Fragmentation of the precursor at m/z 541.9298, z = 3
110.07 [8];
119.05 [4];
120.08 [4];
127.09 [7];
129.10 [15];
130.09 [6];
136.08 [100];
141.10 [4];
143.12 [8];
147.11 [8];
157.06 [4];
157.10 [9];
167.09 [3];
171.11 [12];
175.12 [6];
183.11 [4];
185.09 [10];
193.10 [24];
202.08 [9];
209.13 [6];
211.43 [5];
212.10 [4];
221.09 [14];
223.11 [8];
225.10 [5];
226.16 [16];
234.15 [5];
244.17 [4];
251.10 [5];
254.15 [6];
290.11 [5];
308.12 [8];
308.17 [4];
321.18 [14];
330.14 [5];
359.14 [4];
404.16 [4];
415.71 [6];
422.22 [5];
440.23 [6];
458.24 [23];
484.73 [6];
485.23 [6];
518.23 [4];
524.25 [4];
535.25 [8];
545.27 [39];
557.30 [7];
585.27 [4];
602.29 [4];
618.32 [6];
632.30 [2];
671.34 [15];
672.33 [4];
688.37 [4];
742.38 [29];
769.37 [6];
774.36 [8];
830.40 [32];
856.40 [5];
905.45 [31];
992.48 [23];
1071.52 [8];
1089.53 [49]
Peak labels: {"y1 +K": 147.11, "y2 +S": 234.15, "y3 +S": 321.18, "y4 +H": 458.24, "y5 +V": 557.30, "y6 +N": 671.34, "y7 +A": 742.38, "y8 +Y": 905.45, "y9 +S": 992.48, "y10 +P": 1089.53, "y10 2+": 545.27, "y11 2+ +N": 602.29, "y13 3+ +YS": 485.23, "b2 +IG": 171.11, "b5 +YSN": 535.25, "b6 +P": 632.30, "y1-H2O": 129.10, "y1-NH3": 130.09, "y4-H2O": 440.23, "y10-H2O": 1071.52, "b5-NH3": 518.23, "a2": 143.12, "int PS-CO": 157.10, "int PS": 185.09, "int GY-CO": 193.10, "int SN": 202.08, "int NP": 212.10, "int GY": 221.09, "int YS-CO": 223.11, "int HS": 225.10, "int YS": 251.10, "int GYS-H2O": 290.11, "int GYS": 308.12, "int ANVH": 422.22, "Imm-H": 110.07, "Imm-Y": 136.08}
Leading candidate: IGYSNPSYANVHSSK
Match confidence: almost certain
Elemental formula: C71H106N20O24 | Calculated monoisotopic mass: 1622.7689 Da | Precursor mass error: -0.8 ppm | Share of listed intensity explained: 75% | Cleavages seen: 12 of 14 | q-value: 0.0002 | Protein: ATLF-like domain-containing protein (CD630_15970, Q186F3) | Location: 312-326 | Protein's organism: Clostridioides difficile | Order not fixed by the main ion series: I1-G2, Y3-S4

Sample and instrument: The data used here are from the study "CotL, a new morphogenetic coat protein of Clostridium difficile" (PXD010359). This one is from Clostridioides difficile 630. Experimental condition: strain: 630; material: spores; extract: total spore proteins, urea 8 M. Digested with trypsin. MS/MS on Q Exactive HF, fragmentation by HCD.